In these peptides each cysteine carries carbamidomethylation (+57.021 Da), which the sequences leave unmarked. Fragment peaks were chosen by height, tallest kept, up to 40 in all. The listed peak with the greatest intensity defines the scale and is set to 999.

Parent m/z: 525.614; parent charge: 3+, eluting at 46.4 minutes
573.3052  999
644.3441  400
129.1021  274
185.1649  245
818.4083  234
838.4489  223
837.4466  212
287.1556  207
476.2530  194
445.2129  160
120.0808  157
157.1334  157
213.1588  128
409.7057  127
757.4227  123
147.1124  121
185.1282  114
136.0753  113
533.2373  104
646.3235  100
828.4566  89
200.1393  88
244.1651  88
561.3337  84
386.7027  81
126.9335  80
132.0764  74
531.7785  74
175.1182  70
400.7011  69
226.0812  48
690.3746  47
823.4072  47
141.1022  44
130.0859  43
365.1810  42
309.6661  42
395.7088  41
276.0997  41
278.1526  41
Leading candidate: M[+15.9949]QKEITALAPPTMK
Posterior probability: 99%
Modified residues: oxidation on M1; Elemental formula: C68H119N17O21S2; Monoisotopic mass: 1573.8208 Da; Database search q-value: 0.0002; Precursor neutral mass: 1573.820 Da; Order taken from the database: M1-Q2, K3-E4, P11-T12
Ion assignments: y1-H2O at 129.1021; y1-NH3 at 130.0859; y1 at 147.1124; AL-CO internal at 157.1334; AL internal at 185.1282; b2 at 276.0997; y2 at 278.1526; y5++ at 287.1556; b6-H2O++ at 365.1810; b7-H2O++ at 400.7011; b7++ at 409.7057; y4 at 476.2530; b4 at 533.2373; y5 at 573.3052; y6 at 644.3441; b5 at 646.3235; y7 at 757.4227; b7 at 818.4083; y8 at 828.4566

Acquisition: organism=Stylophora pistillata. Sample details: material: whole body tissue; treatment: seawater pCO2 ~940 ppm; time: 62 days; medium: seawater at 28 C; method: Q Exactive HF, label-free. Digestion was done with trypsin. Ion dissociation was performed by HCD.